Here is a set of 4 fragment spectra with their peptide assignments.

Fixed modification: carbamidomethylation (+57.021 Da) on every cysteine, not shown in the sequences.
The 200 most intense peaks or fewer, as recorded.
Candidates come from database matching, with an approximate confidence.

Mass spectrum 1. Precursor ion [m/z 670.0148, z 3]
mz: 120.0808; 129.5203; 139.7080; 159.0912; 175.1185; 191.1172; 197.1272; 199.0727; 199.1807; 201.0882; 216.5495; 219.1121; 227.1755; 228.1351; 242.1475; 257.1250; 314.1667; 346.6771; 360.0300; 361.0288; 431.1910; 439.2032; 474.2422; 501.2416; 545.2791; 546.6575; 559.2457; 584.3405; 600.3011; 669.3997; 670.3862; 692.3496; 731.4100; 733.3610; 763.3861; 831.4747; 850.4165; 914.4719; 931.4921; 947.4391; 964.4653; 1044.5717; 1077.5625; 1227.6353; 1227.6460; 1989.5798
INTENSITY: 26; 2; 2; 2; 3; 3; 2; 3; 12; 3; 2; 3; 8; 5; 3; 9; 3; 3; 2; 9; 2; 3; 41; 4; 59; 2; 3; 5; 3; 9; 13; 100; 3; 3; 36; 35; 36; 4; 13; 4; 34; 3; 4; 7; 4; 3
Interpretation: LLQQTFAELNSAFAGQNR (almost certain)
Modified residues: none
Share of listed intensity explained: 77%
Cleavages seen: 11 of 17
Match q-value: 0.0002
Fragment annotation: 120.0808 -> immonium F | 175.1185 -> y(1) | 191.1172 -> int(FA-CO) | 199.1807 -> a(2) | 201.0882 -> int(AE) | 219.1121 -> int(FA) | 227.1755 -> b(2) | 228.1351 -> int(LN) | 257.1250 -> int(QQ) | 346.6771 -> y(6)^2 | 474.2422 -> y(4) | 545.2791 -> y(5) | 584.3405 -> b(5) | 692.3496 -> y(6) | 731.4100 -> b(6) | 763.3861 -> y(7) | 850.4165 -> y(8) | 931.4921 -> b(8) | 947.4391 -> y(9)-NH3 | 964.4653 -> y(9) | 1044.5717 -> b(9) | 1227.6353 -> b(11)-H2O

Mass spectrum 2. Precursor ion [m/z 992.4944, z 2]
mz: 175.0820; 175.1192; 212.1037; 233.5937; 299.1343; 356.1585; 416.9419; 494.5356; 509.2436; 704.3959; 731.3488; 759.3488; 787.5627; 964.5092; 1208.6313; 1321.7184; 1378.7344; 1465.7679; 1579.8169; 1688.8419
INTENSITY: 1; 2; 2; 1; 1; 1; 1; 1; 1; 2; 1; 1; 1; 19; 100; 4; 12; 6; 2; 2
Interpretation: YSGPNSGLPFPYSESLIR (highly likely)
Modified residues: none
Share of listed intensity explained: 93%
Cleavages seen: 8 of 17
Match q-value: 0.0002
Source protein: Digestive cysteine proteinase 2 (LOC113494464, A0A7E5VJZ2)
Protein's organism: Trichoplusia ni
Fragment annotation: 175.1192 -> y(1) | 212.1037 -> int(PN) | 299.1343 -> int(PNS) | 356.1585 -> int(SGPN) | 704.3959 -> y(6) | 964.5092 -> y(8) | 1208.6313 -> y(10) | 1321.7184 -> y(11) | 1378.7344 -> y(12) | 1465.7679 -> y(13) | 1579.8169 -> y(14)

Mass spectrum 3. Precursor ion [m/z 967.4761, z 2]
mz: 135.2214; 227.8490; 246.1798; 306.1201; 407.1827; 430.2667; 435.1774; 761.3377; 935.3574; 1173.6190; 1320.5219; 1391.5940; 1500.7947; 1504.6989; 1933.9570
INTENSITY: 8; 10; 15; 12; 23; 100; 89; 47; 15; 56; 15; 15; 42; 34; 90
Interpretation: [-17.0265]-QWHPTQPFEADALPSVK (highly likely)
Modified residues: cyclisation to pyroglutamate on the N-terminus
Share of listed intensity explained: 82%
Cleavages seen: 5 of 16
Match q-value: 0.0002
Source protein: Uncharacterized protein LOC113503883 (LOC113503883, A0A7E5WNA4)
Protein's organism: Trichoplusia ni
Fragment annotation: 246.1798 -> y(2) | 407.1827 -> a(3) | 430.2667 -> y(4) | 435.1774 -> b(3) | 761.3377 -> b(6) | 1173.6190 -> y(11) | 1391.5940 -> b(12) | 1504.6989 -> b(13) | 1933.9570 -> precursor

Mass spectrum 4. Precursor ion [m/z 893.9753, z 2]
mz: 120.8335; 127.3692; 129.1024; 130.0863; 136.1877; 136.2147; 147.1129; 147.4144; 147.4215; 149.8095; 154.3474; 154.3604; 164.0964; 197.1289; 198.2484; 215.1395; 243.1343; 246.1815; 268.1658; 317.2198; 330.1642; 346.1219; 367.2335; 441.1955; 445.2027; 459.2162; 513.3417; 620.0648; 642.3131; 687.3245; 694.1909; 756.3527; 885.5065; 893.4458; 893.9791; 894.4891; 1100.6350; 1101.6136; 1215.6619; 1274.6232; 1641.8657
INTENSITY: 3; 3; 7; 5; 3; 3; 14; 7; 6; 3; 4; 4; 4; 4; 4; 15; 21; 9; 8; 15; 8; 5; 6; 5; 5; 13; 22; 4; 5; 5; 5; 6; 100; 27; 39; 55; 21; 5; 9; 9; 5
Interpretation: LETDLDSKPSSTPVAVK (almost certain)
Modified residues: none
Share of listed intensity explained: 66%
Cleavages seen: 9 of 16
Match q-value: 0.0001
Source protein: Protein tramtrack, beta isoform-like isoform X9 (LOC113508048, A0A7E5X0X9)
Protein's organism: Trichoplusia ni
Fragment annotation: 129.1024 -> y(1)-H2O | 130.0863 -> y(1)-NH3 | 147.1129 -> y(1) | 197.1289 -> int(PV) | 215.1395 -> a(2) | 243.1343 -> b(2) | 246.1815 -> y(2) | 268.1658 -> int(PVA) | 317.2198 -> y(3) | 367.2335 -> int(PVAV) | 441.1955 -> b(4)-H2O | 459.2162 -> b(4) | 513.3417 -> y(5) | 687.3245 -> b(6) | 756.3527 -> b(7)-H2O | 885.5065 -> y(9) | 893.9791 -> precursor^2 | 1100.6350 -> y(11) | 1215.6619 -> y(12) | 1274.6232 -> b(12)

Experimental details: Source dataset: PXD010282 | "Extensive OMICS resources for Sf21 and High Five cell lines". Organisms in this study: Spodoptera frugiperda and Trichoplusia ni. The protein sample was treated with trypsin for digestion. Where isotope peaks gave a fragment's charge, it was converted to its singly charged m/z.